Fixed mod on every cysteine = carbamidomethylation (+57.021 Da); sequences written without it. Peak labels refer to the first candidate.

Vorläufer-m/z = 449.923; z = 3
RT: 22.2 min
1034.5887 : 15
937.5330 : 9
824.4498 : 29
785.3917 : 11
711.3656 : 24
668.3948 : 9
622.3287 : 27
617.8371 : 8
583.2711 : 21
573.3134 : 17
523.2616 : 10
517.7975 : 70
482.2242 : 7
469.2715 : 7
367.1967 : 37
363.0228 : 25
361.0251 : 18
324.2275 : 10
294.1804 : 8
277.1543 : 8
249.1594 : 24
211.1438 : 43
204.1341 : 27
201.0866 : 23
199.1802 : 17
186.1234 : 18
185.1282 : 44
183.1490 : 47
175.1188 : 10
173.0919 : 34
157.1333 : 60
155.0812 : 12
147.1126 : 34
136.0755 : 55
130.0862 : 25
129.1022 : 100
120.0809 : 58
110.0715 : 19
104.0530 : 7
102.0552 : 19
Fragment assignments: 129.1022 [y1-H2O], 517.7975 [y9 2+], 157.1333 [a2], 136.0755 [imm. Y], 183.1490 [int(PL-CO)], 185.1282 [b2], 211.1438 [int(PL)], 367.1967 [y3], 147.1126 [y1], 173.0919 [int(AE-CO)], 824.4498 [y7], 204.1341 [y2], 130.0862 [y1-NH3], 711.3656 [y6], 201.0866 [int(AE)], 583.2711 [y5], 102.0552 [imm. E], 186.1234 [y2-H2O], 573.3134 [y10-H2O 2+], 1034.5887 [y9], 324.2275 [int(PLL)], 668.3948 [int(PLLKTD)], 937.5330 [y8], 617.8371 [y11 2+], 469.2715 [y8 2+], 482.2242 [y4]
Hits:
1. LAEPLLKTDYGK (confident, 99%)
Mods: none | Molecular formula: C62H102N14O19 | Calculated monoisotopic mass: 1346.7446 Da | Share of listed intensity explained: 76% | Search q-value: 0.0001 | Precursor neutral mass: 1346.747 Da

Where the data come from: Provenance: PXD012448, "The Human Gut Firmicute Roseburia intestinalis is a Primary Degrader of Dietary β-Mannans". The sample is from Roseburia intestinalis L1-82. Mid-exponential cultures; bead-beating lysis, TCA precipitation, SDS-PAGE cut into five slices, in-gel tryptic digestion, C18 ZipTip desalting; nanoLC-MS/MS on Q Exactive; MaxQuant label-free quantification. Conditions of this sample: strain: L1-82; genome: PRJNA30005; medium: YCFA with 0.5% glucose; time: mid-exponential phase. Proteins were proteolysed with trypsin. The instrument was Q Exactive, and the fragmentation method was HCD.